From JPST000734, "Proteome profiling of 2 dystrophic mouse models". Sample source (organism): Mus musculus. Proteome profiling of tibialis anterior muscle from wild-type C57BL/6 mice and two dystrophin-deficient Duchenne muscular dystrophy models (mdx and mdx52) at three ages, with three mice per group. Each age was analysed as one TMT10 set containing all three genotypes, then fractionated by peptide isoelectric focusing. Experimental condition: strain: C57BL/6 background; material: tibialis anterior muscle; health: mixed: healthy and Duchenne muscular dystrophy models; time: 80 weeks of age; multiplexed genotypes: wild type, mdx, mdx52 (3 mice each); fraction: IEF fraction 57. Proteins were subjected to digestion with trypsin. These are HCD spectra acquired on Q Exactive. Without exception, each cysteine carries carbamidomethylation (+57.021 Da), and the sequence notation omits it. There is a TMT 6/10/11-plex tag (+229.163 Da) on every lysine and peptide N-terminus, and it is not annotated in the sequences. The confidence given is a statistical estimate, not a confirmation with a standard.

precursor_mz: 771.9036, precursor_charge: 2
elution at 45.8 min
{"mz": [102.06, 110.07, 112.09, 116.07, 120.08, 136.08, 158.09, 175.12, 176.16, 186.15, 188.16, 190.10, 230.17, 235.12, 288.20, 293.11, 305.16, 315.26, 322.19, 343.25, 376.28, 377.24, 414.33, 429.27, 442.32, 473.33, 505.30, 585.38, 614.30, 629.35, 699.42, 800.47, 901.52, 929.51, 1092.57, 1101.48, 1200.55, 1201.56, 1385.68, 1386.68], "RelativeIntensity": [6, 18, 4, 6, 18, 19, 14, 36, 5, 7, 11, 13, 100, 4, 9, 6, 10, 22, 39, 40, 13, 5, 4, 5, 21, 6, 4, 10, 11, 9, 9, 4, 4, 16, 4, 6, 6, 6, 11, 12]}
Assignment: LVE[Methyl]NTEYEFR
Reliability: high
Mods: methylation on E3
Elemental formula: C67[13C]4H108N15[15N]O22
Calculated monoisotopic mass: 1541.7929 Da
Mass error: -0.1 ppm
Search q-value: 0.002
Species: Mus musculus
Residues whose order the peaks leave open: none
Identified fragments: cleaved tag 230.17, b1 343.25, y2 322.19, y1 175.12, a1 315.26, b2 442.32, immonium Y 136.08, immonium F 120.08, b6 929.51, y1-NH3 158.09, y4 614.30, b3 585.38, y2-NH3 305.16, b4 699.42, y9 isotope 1201.56, y9 1200.55, int(EY) 293.11, y8 1101.48, immonium E 102.06, b7 1092.57, immonium R-NH3 112.09, a2 414.33, a6 901.52, b5 800.47